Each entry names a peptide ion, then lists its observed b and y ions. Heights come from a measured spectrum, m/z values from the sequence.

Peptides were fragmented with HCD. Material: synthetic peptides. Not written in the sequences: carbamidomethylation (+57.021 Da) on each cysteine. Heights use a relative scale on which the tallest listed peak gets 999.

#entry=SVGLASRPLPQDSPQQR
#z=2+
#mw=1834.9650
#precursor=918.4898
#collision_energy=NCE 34
peak_mz|Abund|ion
1661.861|50|b16
1533.802|40|b15
1308.691|80|b13
1221.659|929|b12
1165.596|310|y10
1106.632|30|b11
955.459|190|y8
730.348|30|y6
671.383|170|b7
615.321|999|y5
528.289|50|y4
357.213|30|b4
303.178|30|y2
244.129|90|b3
187.108|30|b2
175.119|130|y1

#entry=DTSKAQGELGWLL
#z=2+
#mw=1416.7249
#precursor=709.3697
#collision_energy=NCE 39
peak_mz|Abund|ion
1173.553|60|b11
987.474|330|b10
930.453|80|b9
817.369|330|b8
688.326|120|b7
631.305|200|b6
587.280|50|b11²⁺
503.246|300|b5
494.241|20|b10²⁺
465.730|20|b9²⁺
432.209|120|b4
431.265|10|y3
409.188|60|b8²⁺
344.667|20|b7²⁺
304.114|20|b3
245.186|999|y2
217.082|220|b2
132.102|220|y1

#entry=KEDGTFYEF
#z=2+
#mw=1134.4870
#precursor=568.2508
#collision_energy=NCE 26
peak_mz|Abund|ion
970.415|999|b8
841.373|699|b7
678.309|589|b6
605.261|10|y4
531.241|100|b5
485.711|40|b8²⁺
458.192|50|y3
421.190|40|b7²⁺
373.172|30|b3
295.129|120|y2
258.145|10|b2
166.086|869|y1